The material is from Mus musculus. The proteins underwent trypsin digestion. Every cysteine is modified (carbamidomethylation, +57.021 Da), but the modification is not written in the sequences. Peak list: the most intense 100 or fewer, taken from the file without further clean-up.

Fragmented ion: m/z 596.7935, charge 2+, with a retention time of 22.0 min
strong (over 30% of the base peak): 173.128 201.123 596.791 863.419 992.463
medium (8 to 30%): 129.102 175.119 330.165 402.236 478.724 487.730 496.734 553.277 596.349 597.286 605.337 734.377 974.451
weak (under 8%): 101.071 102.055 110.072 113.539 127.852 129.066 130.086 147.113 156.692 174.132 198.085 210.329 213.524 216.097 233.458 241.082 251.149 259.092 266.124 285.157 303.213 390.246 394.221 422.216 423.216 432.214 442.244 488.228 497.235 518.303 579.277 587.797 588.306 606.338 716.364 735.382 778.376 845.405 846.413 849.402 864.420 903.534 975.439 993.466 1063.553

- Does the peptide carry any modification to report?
  None to report.

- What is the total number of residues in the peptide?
  A total of 10 residues.

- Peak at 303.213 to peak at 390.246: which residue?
  Subtraction gives 87.033, which matches the residue mass of serine (S) (87.032).

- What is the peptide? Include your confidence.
  SLEEESQSKR
Match confidence: almost certain

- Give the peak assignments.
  [(175.12, "y1"), (303.21, "y2"), (390.25, "y3"), (518.30, "y4"), (605.34, "y5"), (734.38, "y6"), (863.42, "y7"), (432.21, "y7^2+"), (992.46, "y8"), (496.73, "y8^2+"), (553.28, "y9^2+"), (201.12, "b2"), (330.17, "b3"), (716.36, "y6-18"), (845.41, "y7-18"), (974.45, "y8-18"), (975.44, "y8-17"), (487.73, "y8-18^2+"), (173.13, "a2"), (596.79, "p^2+"), (198.09, "int. SQ-18"), (216.10, "int. SQ"), (241.08, "int. EE-18"), (259.09, "int. EE"), (101.07, "immonium Q"), (102.06, "immonium E"), (174.13, "a2 isotope"), (488.23, "y8-18^2+ isotope"), (497.24, "y8^2+ isotope"), (606.34, "y5 isotope"), (735.38, "y6 isotope"), (846.41, "y7-18 isotope"), (864.42, "y7 isotope"), (993.47, "y8 isotope")]

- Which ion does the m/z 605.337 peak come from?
  m/z 605.337: y5, the last 5 residues (SQSKR), charge 1+.

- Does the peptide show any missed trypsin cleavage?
  1 in total, after K9.